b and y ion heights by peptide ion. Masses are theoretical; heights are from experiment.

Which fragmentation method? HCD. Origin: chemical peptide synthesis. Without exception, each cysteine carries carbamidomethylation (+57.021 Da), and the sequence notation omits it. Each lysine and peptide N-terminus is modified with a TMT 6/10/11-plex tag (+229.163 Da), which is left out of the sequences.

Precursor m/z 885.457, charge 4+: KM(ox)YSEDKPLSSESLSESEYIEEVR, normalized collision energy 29
175.119	33	y1
274.187	48	y2
294.218	5	b1++
367.735	7	b2++
403.230	18	y3
449.267	4	b3++
492.783	6	b4++
529.300	8	b7+++
532.273	33	y4
587.428	5	b1
599.346	11	b9+++
614.818	32	b6++
628.357	12	b10+++
645.357	43	y5
657.367	10	b11+++
700.381	43	b12+++
729.392	58	b13+++
767.087	31	b14+++
793.447	14	b7++
796.097	37	b15+++
808.420	68	y6
809.409	23	y19+++
839.112	24	b16+++
868.122	14	b17+++
911.137	28	b18+++
937.463	44	y7
965.491	19	b19+++
1024.495	92	y8
1046.200	7	b21+++
1050.068	6	b12++
1089.214	6	b22+++
1093.585	14	b13++
1122.237	5	b23+++
1150.127	7	b14++
1153.537	46	y9
1156.097	28	y18++
1213.610	9	y19++
1228.628	8	b6
1240.569	100	y10
1278.132	9	y20++
1321.648	9	y21++
1353.653	20	y11
1440.685	21	y12
1656.760	9	y14
1743.792	9	y15

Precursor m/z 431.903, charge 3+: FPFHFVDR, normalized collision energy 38
175.119	43	y1
290.146	6	y2
337.174	8	y5++
377.239	100	b1
379.713	2	b4++
389.214	24	y3
459.235	2	y7++
474.291	21	b2
536.283	58	y4
621.360	51	b3
673.342	15	y5
758.419	1	b4
820.410	4	y6
917.463	1	y7

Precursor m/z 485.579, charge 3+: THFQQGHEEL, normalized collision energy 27
132.102	29	y1
234.642	17	b2++
261.145	7	y2
308.176	14	b3++
331.218	9	b1
372.206	27	b4++
420.696	1	y7++
464.746	16	b6++
468.277	100	b2
494.230	11	y8++
527.246	4	y4
533.275	60	b7++
597.796	49	b8++
615.345	19	b3
662.318	23	b9++
712.326	11	y6
743.404	7	b4
840.385	3	y7
871.462	4	b5
928.484	11	b6

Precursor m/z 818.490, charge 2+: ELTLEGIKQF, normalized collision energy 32
294.145	2	y2
359.213	67	b1
472.297	46	b2
573.345	46	b3
651.403	56	y3
671.921	82	b8++
686.429	36	b4
735.950	96	b9++
764.487	12	y4
815.471	80	b5
821.508	100	y5
872.493	36	b6
950.551	48	y6
985.577	44	b7
1063.635	40	y7
1164.683	51	y8
1277.767	49	y9

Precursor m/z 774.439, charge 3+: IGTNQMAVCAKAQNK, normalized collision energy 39
343.254	93	b1
376.276	75	y1
400.276	43	b2
490.319	59	y2
501.323	35	b3
523.840	16	y5++
559.358	16	y6++
615.366	54	b4
618.377	48	y3
639.374	35	y7++
688.908	17	y8++
689.414	89	y4
724.426	16	y9++
743.425	100	b5
789.947	10	y10++
816.952	26	b11++
852.471	10	b12++
853.976	9	y11++
874.465	56	b6
916.500	6	b13++
945.503	59	b7
973.521	6	b14++
990.032	18	y14++
1044.571	28	b8
1046.672	14	y5
1117.709	7	y6
1204.602	15	b9
1277.740	16	y7
1376.808	6	y8
1447.846	8	y9

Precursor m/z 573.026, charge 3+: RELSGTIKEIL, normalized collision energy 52
132.102	22	y1
193.639	49	b1++
245.186	6	y2
258.161	36	b2++
314.703	10	b3++
358.219	12	b4++
386.271	100	b1
386.729	23	b5++
437.253	35	b6++
493.795	14	b7++
515.314	24	b2
628.398	9	b3
672.424	5	b8++
715.430	8	b4
731.486	11	y4
772.451	16	b5
873.499	26	b6
986.583	18	b7

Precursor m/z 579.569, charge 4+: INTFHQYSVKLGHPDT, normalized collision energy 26
120.066	4	y1
235.092	2	y2
332.145	59	y3
421.740	18	b5++
469.204	2	y4
485.769	23	b6++
491.935	1	y11+++
526.226	2	y5
537.621	16	y12+++
548.322	2	y8++
558.345	13	b3
559.656	8	b10+++
567.301	7	b7++
591.838	9	y9++
597.350	6	b11+++
610.817	3	b8++
616.357	19	b12+++
639.310	1	y6
662.044	100	b13+++
673.369	17	y10++
705.413	15	b4
732.737	3	b15+++
737.399	17	y11++
805.928	8	y12++
842.472	4	b5
924.033	3	b12++

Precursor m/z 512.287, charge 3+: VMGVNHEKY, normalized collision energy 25
182.081	6	y1
329.239	5	b1
403.224	56	y4++
434.239	56	b6++
460.245	20	y5++
498.760	100	b7++
509.780	1	y6++
517.301	15	b3
539.339	95	y2
603.811	3	y8++
616.369	21	b4
668.382	52	y3
730.412	49	b5
805.441	8	y4
919.484	1	y5

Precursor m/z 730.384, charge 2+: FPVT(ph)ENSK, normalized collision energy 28
376.276	11	y1
377.239	100	b1
463.308	8	y2
474.291	2	b2
542.268	14	y7++
573.360	14	b3
577.351	13	y3
706.393	33	y4
883.416	2	b5
1083.528	19	y7